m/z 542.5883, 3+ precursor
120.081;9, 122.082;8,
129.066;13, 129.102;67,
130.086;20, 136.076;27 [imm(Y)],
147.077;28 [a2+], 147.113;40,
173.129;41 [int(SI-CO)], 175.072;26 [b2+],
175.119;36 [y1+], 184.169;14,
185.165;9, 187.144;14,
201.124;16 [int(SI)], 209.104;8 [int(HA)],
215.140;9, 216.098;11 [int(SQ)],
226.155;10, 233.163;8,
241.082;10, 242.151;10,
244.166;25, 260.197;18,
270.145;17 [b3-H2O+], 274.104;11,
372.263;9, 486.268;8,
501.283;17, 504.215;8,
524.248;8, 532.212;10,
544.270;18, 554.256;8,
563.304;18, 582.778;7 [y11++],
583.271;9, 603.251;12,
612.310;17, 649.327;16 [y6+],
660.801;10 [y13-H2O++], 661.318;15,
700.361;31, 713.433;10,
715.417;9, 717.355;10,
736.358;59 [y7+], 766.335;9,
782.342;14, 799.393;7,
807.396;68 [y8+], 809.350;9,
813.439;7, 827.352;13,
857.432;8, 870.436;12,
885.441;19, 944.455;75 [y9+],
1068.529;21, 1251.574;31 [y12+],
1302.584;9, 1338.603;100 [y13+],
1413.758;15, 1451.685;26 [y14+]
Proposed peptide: SSISSGYHASSSQATR
Match probability: 99%
Elemental formula: C65H104N22O27; Theoretical neutral mass: 1624.7441 Da; Share of listed intensity explained: 48%; Bonds covered: 9 of 15; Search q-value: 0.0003; From protein: Myosin-5 (MYO5, Q04439); Position in protein: 973-988

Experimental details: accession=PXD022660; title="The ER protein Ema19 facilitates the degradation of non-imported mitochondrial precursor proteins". Species in the dataset: Chlamydomonas reinhardtii and Saccharomyces cerevisiae. Sample conditions: material: cell lysate; medium: full medium with 2% glucose; extract: GFP-Trap co-immunoprecipitation, on-bead tryptic digest. The proteins were cleaved with trypsin. Acquisition was done on Q Exactive HF. Peaks come from MaxQuant's processed lists, in which most multiply charged fragments are given as 1+.